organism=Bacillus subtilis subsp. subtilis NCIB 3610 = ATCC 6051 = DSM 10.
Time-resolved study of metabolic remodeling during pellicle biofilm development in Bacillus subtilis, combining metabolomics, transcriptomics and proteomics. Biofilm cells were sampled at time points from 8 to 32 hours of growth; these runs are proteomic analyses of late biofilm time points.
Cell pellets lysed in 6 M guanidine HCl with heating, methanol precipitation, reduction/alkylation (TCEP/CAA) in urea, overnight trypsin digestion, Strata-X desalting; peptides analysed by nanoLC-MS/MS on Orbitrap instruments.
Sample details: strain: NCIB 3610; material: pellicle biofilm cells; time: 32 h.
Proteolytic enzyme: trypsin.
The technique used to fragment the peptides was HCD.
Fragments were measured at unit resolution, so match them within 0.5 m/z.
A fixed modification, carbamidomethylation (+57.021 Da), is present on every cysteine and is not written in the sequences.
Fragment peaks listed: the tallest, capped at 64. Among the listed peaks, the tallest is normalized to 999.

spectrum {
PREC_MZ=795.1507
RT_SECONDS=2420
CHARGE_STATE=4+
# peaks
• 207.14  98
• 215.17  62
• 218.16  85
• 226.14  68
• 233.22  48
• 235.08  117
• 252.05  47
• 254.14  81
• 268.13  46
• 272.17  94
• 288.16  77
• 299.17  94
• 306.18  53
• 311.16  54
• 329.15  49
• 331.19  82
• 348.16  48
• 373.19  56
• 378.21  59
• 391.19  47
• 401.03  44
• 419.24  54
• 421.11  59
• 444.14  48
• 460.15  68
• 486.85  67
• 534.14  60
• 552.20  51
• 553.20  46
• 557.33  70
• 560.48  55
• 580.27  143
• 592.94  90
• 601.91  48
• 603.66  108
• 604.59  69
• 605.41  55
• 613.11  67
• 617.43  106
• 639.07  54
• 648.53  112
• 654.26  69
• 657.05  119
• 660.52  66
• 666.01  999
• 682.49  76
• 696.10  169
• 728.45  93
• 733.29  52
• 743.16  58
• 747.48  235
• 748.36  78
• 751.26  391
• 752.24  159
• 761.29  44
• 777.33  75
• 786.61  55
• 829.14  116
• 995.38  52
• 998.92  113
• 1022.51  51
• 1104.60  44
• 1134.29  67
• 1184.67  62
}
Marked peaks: {"y2": 218.16, "b3-H2O": 254.14, "b3": 272.17, "y5++": 299.17, "y3": 331.19, "b4": 419.24, "y4": 460.15, "y5-NH3": 580.27, "y12++": 617.43, "y13++": 666.01, "y7-H2O": 733.29, "y14++": 747.48, "y7": 751.26, "y7 isotope": 752.24, "y15++": 829.14, "y27+++": 998.92}
Shortlist:
  IASFLENHPAVQTLYYPGSSNHPGHELAK (99%)
Modifications: none
Molecular formula: C144H213N39O43
Calculated mass: 3176.5679 Da
Mass error: +1.8 ppm
Intensity explained: 47%
Bond coverage: 12 of 28
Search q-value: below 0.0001
Observed mass: 3176.574 Da
Stretches of unproven order: I1-A2, L5-L14, G18-H22, P23-G24, A28-K29